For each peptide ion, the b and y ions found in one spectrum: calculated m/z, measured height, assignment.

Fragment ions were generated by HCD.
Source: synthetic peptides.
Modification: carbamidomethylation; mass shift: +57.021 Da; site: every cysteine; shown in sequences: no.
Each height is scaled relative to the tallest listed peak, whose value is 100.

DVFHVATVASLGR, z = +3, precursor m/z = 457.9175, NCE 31
175.119 8 y1+
215.103 4 b2+
216.632 3 y4++
232.140 25 y2+
252.150 2 y5++
299.653 1 b5++
301.685 1 y6++
335.171 1 b6++
345.224 27 y3+
352.208 1 y7++
385.695 2 b7++
432.257 90 y4+
435.229 1 b8++
499.230 26 b4+
503.294 100 y5+
505.791 2 y10++
514.264 1 b10++
579.325 2 y11++
598.298 25 b5+
602.362 12 y6+
669.336 20 b6+
703.410 5 y7+
770.383 20 b7+
774.447 5 y8+
869.452 3 b8+
873.515 5 y9+
940.489 1 b9+
1027.521 1 b10+

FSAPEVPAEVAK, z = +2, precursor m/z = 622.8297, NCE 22
147.113 1 y1+
218.150 2 y2+
235.108 5 b2+
306.145 5 b3+
307.679 1 y6++
317.218 1 y3+
403.198 1 b4+
421.735 1 y8++
446.261 1 y4+
470.261 100 y9++
505.779 40 y10++
517.298 1 y5+
532.240 1 b5+
549.295 1 y11++
614.351 16 y6+
631.309 3 b6+
713.419 3 y7+
728.361 1 b7+
842.462 3 y8+
928.441 1 b9+
939.515 27 y9+
1010.552 4 y10+
1027.510 1 b10+
1097.584 1 y11+

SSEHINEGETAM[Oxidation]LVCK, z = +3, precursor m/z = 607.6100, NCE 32
147.113 28 y1+
175.071 8 b2+
307.143 100 y2+
333.669 12 y5++
334.654 4 b6++
369.188 10 y6++
399.175 8 b7++
406.212 53 y3+
419.712 11 y7++
427.686 8 b8++
441.173 39 b4+
492.207 6 b9++
519.296 57 y4+
542.731 13 b10++
554.257 39 b5+
578.249 8 b11++
651.767 4 b12++
666.331 76 y5+
668.300 33 b6+
737.368 53 y6+
797.342 33 b7+
838.416 48 y7+
854.364 45 b8+
967.459 6 y8+
983.406 49 b9+
1024.480 4 y9+
1084.454 9 b10+
1155.491 8 b11+
1302.527 7 b12+

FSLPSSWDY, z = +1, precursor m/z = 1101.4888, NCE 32
182.081 2 y1+
235.108 11 b2+
297.108 13 y2+
348.192 3 b3+
445.245 3 b4+
483.187 12 y3+
532.277 1 b5+
570.219 7 y4+
619.309 2 b6+
657.251 4 y5+
754.304 100 y6+
867.388 13 y7+

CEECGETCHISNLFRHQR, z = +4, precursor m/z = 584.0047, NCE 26
175.119 2 y1+
290.081 46 b2+
419.123 16 b3+
436.574 3 y10+++
489.918 7 y11+++
523.600 27 y12+++
529.286 19 y8++
566.615 4 y13+++
585.622 78 y14+++
585.828 24 y9++
638.965 82 y15+++
654.358 25 y10++
681.979 100 y16+++
724.994 15 y17+++
734.373 11 y11++
784.897 12 y12++
877.929 16 y14++
957.944 4 y15++

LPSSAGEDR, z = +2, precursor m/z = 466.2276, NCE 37
175.119 21 y1+
211.144 6 b2+
274.127 1 y5++
290.146 14 y2+
298.176 1 b3+
317.643 1 y6++
385.208 1 b4+
409.686 15 y8++
419.188 2 y3+
476.210 17 y4+
547.247 16 y5+
634.279 45 y6+
721.311 100 y7+
818.364 21 y8+

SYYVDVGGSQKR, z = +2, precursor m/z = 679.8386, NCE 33
175.119 34 y1+
251.103 62 b2+
366.212 11 y7++
414.166 38 b3+
473.259 12 y9++
554.791 31 y10++
575.326 14 y5+
632.347 76 y6+
636.323 5 y11++
731.416 55 y7+
846.443 100 y8+
945.511 47 y9+
1108.575 25 y10+

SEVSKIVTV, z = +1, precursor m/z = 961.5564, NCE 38
217.082 100 b2+
219.134 3 y2+
316.150 34 b3+
403.182 29 b4+
531.277 11 b5+
644.361 38 b6+
743.430 5 b7+